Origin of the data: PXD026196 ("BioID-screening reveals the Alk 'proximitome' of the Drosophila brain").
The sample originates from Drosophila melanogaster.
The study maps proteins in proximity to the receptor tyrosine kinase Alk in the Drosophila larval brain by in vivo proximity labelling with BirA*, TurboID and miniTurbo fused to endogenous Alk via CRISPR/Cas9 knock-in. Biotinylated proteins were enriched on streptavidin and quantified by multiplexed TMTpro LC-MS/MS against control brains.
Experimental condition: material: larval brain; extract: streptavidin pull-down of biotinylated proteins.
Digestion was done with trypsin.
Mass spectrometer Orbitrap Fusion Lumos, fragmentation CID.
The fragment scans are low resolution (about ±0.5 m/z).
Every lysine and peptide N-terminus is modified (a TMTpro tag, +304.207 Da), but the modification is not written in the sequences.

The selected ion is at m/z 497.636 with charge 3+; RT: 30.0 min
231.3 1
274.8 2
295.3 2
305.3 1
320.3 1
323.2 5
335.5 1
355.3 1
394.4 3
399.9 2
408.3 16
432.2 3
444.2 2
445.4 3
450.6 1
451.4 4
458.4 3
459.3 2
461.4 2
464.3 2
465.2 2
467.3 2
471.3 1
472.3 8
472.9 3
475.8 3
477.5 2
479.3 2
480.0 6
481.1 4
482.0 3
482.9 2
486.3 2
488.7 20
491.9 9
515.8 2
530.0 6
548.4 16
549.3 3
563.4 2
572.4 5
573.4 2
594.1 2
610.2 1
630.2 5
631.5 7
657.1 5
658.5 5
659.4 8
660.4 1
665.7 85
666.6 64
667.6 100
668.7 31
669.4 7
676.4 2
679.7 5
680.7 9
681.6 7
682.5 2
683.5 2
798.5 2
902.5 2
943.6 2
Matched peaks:
ion	m/z
y2++	274.8
b2++	295.3
b4++	408.3
y1	451.4
b5++	472.3
parent-H2O+++	491.9
y6++	515.8
y2	548.4
y2 iso1	549.3
b2-NH3	572.4
b2-NH3 iso1	573.4
y3-NH3	659.4
y3-NH3 iso1	660.4
b5	943.6
Assignment: RQPEQPK (confidence 95%)
Modifications: only the fixed ones | Calculated monoisotopic mass: 1489.8862 Da | Share of listed intensity explained: 16% | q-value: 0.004 | Order taken from the database: P3-E4